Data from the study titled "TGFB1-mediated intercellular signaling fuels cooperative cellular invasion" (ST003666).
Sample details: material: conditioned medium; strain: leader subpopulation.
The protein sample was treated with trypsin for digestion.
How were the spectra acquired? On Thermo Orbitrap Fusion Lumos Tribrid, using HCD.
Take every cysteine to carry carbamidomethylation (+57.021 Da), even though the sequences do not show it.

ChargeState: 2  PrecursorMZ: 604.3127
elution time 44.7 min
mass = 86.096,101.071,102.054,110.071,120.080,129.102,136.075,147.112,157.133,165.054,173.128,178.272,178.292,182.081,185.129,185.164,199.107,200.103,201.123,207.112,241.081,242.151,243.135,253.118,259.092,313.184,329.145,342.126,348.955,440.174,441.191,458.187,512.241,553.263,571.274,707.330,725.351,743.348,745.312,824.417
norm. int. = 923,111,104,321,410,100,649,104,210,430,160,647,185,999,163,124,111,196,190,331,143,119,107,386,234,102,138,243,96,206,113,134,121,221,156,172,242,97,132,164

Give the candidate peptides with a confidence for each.
  EEAQLATVLAY | 99%

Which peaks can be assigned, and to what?
86.096 immonium L/I | 101.071 immonium Q | 102.054 a1 | 136.075 immonium Y | 157.133 internal LA-CO | 173.128 internal TV-CO | 182.081 y1 | 185.129 internal LA | 200.103 internal AQ | 201.123 internal TV | 241.081 b2-H2O | 242.151 internal QL | 253.118 y2 | 259.092 b2 | 313.184 internal AQL | 329.145 internal EAQ | 440.174 b4-H2O | 458.187 b4 | 553.263 b5-H2O | 571.274 b5 | 725.351 b7-H2O | 743.348 b7 | 824.417 b8-H2O

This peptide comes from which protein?
Beta-1,4-glucuronyltransferase 1 (B4GAT1, O43505), residues 130 to 140.

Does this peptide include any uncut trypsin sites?
The peptide contains none.

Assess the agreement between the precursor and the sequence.
Error in ppm: -2.0 (calculated m/z 604.3139).